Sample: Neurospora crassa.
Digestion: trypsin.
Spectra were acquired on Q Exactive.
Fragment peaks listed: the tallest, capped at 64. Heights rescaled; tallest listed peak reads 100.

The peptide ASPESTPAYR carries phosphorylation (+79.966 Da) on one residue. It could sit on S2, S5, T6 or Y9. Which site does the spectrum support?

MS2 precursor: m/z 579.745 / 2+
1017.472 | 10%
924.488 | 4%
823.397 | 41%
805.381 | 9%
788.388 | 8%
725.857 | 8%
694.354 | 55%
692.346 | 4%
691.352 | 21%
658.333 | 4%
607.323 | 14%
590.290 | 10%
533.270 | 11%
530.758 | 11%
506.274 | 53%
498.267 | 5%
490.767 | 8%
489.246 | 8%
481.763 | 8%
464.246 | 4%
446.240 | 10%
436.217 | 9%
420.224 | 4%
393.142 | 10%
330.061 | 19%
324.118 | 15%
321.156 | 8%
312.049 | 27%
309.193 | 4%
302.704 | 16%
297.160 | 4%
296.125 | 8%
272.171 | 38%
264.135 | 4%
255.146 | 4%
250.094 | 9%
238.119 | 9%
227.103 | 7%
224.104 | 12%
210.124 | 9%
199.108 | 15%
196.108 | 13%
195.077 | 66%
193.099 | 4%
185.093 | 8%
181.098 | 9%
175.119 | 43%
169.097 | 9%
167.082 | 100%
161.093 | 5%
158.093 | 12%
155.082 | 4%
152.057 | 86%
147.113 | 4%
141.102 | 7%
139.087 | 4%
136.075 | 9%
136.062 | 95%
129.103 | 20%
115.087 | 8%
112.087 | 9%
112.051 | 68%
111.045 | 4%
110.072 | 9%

It sits on S2: AS[+79.9663]PESTPAYR. A fit to y6 at 694.354 and y7 at 823.397 is obtained with S2 and not with S5. Modification at S2 explains y5 at 607.323, y6 at 694.354 and y7 at 823.397; modification at T6 does not. Placement on S2 fits y4 at 506.274, y6 at 694.354 and y7 at 823.397; placement on Y9 does not.

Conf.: very high
Peak assignments: {"175.12": "y1 +R", "506.27": "y4 +PAY", "607.32": "y5 +T", "694.35": "y6 +S", "823.40": "y7 +E", "158.09": "y1-NH3", "321.16": "y2-NH3", "489.25": "y4-NH3", "590.29": "y5-NH3", "805.38": "y7-H2O", "238.12": "b3-H3PO4", "530.76": "prec-H3PO4^2", "112.09": "imm R-NH3", "136.08": "imm Y"}